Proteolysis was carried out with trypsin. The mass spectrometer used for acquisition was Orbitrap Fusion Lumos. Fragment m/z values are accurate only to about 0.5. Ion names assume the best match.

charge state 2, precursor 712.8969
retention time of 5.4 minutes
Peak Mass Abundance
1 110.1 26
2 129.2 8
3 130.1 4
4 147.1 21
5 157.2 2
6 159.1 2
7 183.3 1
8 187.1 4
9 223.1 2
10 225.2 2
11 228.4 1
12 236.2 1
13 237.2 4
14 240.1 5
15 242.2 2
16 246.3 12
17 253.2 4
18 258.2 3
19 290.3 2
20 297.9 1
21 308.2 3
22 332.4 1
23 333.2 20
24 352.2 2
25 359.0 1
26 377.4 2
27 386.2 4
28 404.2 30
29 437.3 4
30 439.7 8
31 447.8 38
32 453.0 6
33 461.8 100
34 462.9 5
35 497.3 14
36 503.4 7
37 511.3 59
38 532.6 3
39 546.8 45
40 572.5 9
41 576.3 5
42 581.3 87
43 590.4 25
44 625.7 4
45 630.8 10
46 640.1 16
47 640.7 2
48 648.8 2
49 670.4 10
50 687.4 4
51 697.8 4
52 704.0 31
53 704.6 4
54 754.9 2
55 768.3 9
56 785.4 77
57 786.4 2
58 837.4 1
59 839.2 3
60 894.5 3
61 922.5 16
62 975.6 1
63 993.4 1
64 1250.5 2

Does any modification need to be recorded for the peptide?
No, none.

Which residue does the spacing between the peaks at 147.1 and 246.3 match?
Spacing 99.2 -> valine (V), residue mass 99.1.

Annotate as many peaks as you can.
147.1: y1; 246.3: y2; 333.2: y3; 404.2: y4; 503.4: y5; 670.4: b6; 785.4: b7; 922.5: b8; 461.8: b8^2; 511.3: b9^2; 546.8: b10^2; 590.4: b11^2; 640.1: b12^2; 386.2: y4-H2O; 253.2: b2-NH3; 437.3: b4-NH3; 768.3: b7-NH3; 581.3: b11-H2O^2; 630.8: b12-H2O^2; 242.2: a2; 894.5: a8; 129.2: a1 or y1-H2O; 704.0: prec-H2O^2; 110.1: immonium H; 786.4: b7 iso1

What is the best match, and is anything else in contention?
RLAISEDHVASVK (prob. 99%)

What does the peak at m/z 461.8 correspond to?
Identity of m/z 461.8: b8^2 - the first 8 residues (RLAISEDH), charge 2+.

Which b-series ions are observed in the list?
b6, b7, b8, b9, b10, b11 and b12.